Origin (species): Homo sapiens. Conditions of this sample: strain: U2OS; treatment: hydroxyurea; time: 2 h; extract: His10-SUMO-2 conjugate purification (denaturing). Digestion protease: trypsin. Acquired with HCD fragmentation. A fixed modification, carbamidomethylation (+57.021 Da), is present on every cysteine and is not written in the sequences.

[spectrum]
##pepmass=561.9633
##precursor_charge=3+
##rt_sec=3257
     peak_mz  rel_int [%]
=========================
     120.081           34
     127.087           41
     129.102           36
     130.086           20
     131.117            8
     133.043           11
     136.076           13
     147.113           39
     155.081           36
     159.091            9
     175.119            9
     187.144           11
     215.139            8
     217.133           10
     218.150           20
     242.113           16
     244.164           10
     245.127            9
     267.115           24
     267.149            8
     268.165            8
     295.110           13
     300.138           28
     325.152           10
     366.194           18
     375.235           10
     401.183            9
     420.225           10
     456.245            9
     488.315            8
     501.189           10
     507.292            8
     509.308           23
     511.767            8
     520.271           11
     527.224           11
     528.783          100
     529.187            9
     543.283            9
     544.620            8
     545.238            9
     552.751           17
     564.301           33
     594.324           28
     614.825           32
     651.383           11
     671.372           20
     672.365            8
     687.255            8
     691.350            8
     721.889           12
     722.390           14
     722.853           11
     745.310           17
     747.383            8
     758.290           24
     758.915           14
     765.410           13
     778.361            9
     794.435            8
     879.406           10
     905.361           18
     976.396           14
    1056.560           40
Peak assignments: 175.119 -> y1 | 375.235 -> y3 | 488.315 -> y4 | 651.383 -> y5 | 1056.560 -> y9 | 528.783 -> y9^2 | 564.301 -> y10^2 | 614.825 -> y11^2 | 671.372 -> y12^2 | 721.889 -> y13^2 | 765.410 -> y14^2 | 155.081 -> b2 | 242.113 -> b3 | 456.245 -> b5 | 245.127 -> y2-NH3 | 520.271 -> y9-NH3^2 | 325.152 -> b4-H2O | 127.087 -> a2 | 187.144 -> int TL-CO | 215.139 -> int TL | 136.076 -> Imm-Y | 722.390 -> y13^2 13C
Candidate: GPSTLTAPNGHYILSR (confidence 0.99)
Chemical formula: C74H118N22O23
Calculated mass: 1682.8740 Da
Intensity explained: 43%
Backbone bonds with an ion: 10 of 15
Species: Homo sapiens